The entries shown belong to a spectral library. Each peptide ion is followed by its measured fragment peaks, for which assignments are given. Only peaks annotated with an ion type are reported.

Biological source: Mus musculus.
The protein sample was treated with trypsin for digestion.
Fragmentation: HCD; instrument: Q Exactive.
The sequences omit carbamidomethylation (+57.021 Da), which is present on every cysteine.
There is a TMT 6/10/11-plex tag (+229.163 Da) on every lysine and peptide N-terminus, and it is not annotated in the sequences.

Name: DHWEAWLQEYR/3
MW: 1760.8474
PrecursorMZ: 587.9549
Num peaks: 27
102.055 6 imm(E)
110.071 13 imm(H)
136.075 9 imm(Y)
158.092 7 y1-NH3
159.091 100 imm(W)
175.119 14 y1
230.170 28 whole tag
241.631 4 b2++
242.149 4 LQ internal
258.108 4 QE internal
258.123 5 AW internal
321.155 5 y2-NH3
334.670 12 b3++
338.181 18 y2
345.196 22 b1
399.191 17 b4++
434.710 10 b5++
454.260 14 a2
482.255 50 b2
578.255 4 y4-NH3
595.282 11 y4
708.366 15 y5
797.375 9 b4
868.413 6 b5
894.444 9 y6
965.481 9 y7
1094.523 4 y8
Match confidence: firm, 99%

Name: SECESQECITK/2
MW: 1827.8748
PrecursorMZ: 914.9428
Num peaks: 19
230.170 100 whole tag
317.202 14 b1
376.275 32 y1
446.244 19 b2
477.322 40 y2
578.281 10 a3
590.408 11 y3
606.274 12 b3
707.324 13 a4
735.318 27 b4
750.437 19 y4
822.350 13 b5
879.480 16 y5
905.936 17 precursor-H2O++
950.407 18 b6
1079.447 20 b7
1094.568 14 y7
1211.482 10 a8
1239.483 19 b8
Match confidence: firm, 99%

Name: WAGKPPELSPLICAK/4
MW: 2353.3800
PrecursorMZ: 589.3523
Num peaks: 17
102.055 11 imm(E)
133.043 15 imm(C(cam))
159.091 8 imm(W)
230.170 100 whole tag
304.175 7 y3++
376.275 78 y1
447.312 37 y2
451.285 35 b4++
607.342 47 y3
612.859 28 b7++
613.360 31 b7++ iso1
669.400 12 b8++
669.903 12 b8++ iso1
703.912 17 b9-H2O++
712.917 20 b9++
713.418 30 b9++ iso1
720.425 12 y4
Match confidence: firm, 99%

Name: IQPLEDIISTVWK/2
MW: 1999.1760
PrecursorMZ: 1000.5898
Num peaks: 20
101.071 7 imm(Q)
159.092 5 imm(W)
230.170 100 whole tag
315.259 22 a1
343.254 44 b1
358.160 5 LED internal
376.275 48 y1
443.318 8 a2
455.213 10 PLED internal
471.312 41 b2
562.354 27 y2
568.296 6 PLEDI internal
661.423 7 y3
762.470 6 y4
810.493 5 b5
849.501 11 y5
925.517 19 b6
962.585 7 y6
1038.599 8 b7
1075.668 5 y7
Match confidence: firm, 99%